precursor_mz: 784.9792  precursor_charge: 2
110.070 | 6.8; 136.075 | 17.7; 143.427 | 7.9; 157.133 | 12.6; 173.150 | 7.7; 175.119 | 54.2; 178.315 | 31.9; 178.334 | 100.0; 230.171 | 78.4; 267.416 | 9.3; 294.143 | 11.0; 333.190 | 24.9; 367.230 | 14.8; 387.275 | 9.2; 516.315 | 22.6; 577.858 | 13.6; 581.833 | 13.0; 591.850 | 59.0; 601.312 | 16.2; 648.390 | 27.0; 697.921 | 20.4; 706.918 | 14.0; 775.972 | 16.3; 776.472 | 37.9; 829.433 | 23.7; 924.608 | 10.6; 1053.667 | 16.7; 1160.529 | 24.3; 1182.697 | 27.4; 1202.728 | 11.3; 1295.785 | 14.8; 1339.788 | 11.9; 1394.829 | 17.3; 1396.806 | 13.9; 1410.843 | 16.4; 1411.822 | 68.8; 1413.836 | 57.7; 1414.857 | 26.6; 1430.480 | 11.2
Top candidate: [TMT6plex]-HK[TMT6plex]SIEEIVR
Posterior probability: 99%
Other possibilities: none found
PTMs: a TMT 6/10/11-plex tag on the N-terminus and a TMT 6/10/11-plex tag on K2; Error: -0.8 ppm; Intensity explained: 44%; From protein: Flap endonuclease 1 (FEN1, P39748); Position in protein: 253-261
Assigned peaks: imm(H) 110.070, y1 175.119, whole tag 230.171, b1 367.230, y3 387.275, y4 516.315, b6²⁺ 591.850, b7²⁺ 648.390, b8²⁺ 697.921, precursor-H2O²⁺ 775.972, precursor-NH3²⁺ 776.472, b4 924.608, b6 1182.697, y8 1202.728, b7 1295.785, b8 1394.829

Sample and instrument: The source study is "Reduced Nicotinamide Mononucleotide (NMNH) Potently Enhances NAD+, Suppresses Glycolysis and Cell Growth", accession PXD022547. The sample derives from Homo sapiens. Digestion protease: trypsin. Fragmentation was carried out by HCD, with Orbitrap Fusion Lumos as the instrument.